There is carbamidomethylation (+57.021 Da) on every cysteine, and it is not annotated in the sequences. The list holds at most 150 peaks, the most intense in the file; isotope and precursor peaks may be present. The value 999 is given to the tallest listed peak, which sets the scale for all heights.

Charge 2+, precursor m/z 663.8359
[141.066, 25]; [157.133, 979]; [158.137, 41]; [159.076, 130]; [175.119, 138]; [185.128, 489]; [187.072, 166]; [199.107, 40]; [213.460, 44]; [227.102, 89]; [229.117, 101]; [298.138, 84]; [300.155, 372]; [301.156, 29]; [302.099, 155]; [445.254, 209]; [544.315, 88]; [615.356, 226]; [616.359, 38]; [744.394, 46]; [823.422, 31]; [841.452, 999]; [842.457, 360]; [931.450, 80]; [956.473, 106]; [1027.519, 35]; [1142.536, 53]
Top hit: ALDADPEAVGAAAR
ID confidence: 99%
Also possible: none close
Modifications: none
Formula: C55H91N17O21
Precursor error: -0.2 ppm
Share of listed intensity explained: 97%
Bonds covered: 9 of 13
Neutral mass: 1325.657 Da
Explained peaks:
m/z 157.133: a(2)+
m/z 158.137: a(2)+ isotope
m/z 159.076: internal-DA-CO
m/z 175.119: y(1)+
m/z 185.128: b(2)+
m/z 187.072: internal-DA
m/z 199.107: internal-PE-CO
m/z 227.102: internal-PE
m/z 229.117: internal-LD
m/z 298.138: internal-PEA
m/z 300.155: b(3)+
m/z 301.156: b(3)+ isotope
m/z 302.099: internal-DAD
m/z 445.254: y(5)+
m/z 544.315: y(6)+
m/z 615.356: y(7)+
m/z 616.359: y(7)+ isotope
m/z 744.394: y(8)+
m/z 841.452: y(9)+
m/z 842.457: y(9)+ isotope
m/z 956.473: y(10)+
m/z 1027.519: y(11)+
m/z 1142.536: y(12)+

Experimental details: Sample: Microbacterium sp. LEw-1055. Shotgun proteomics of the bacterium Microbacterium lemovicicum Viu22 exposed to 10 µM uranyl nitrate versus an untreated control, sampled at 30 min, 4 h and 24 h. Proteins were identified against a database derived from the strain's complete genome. Digestion protease: trypsin. Instrument used: Q Exactive HF.